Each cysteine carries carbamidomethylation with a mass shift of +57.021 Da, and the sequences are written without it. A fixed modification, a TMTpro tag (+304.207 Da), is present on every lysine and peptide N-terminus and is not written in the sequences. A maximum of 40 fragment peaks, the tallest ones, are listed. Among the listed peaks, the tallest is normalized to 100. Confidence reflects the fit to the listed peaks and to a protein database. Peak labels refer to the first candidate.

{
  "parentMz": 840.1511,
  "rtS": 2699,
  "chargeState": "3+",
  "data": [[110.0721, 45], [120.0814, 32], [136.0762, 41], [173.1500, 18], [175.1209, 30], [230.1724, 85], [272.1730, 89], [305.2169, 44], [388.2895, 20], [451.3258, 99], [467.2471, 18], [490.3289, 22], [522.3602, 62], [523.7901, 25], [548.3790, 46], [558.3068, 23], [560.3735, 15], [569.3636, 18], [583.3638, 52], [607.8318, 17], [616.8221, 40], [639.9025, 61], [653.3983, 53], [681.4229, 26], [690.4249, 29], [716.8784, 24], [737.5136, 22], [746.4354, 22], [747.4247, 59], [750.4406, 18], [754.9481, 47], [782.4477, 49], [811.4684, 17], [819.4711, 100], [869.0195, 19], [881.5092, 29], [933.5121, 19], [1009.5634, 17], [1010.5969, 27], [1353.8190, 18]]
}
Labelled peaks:
451.3258: y1
522.3602: y2
653.3983: y3
782.4477: y4
881.5092: y5
737.5136: b1
490.3289: b3++
583.3638: b5++
639.9025: b6++
690.4249: b7++
754.9481: b8++
819.4711: b9++
869.0195: b10++
933.5121: b11++
681.4229: b7-H2O++
746.4354: b8-NH3++
305.2169: whole tag
Possible sequences:
- KLEGELTEEVEMAK, probability 0.99
Elemental formula: C92[13C]21H191N19[15N]6O35S
Calculated mass: 2517.4182 Da
Share of listed intensity explained: 50%
Bonds covered: 11 of 13
Protein: Structural maintenance of chromosomes protein 1A (Smc1a, Q9CU62)
Position in protein: 454-467
Organism: Mus musculus

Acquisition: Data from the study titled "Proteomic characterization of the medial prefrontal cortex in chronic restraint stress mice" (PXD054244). The analysed material came from Mus musculus. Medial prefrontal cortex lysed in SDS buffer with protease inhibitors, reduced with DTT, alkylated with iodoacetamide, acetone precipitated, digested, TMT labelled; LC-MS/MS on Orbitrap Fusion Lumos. Conditions of this sample: material: medial prefrontal cortex. Cleavage enzyme: trypsin. The instrument was Orbitrap Fusion Lumos.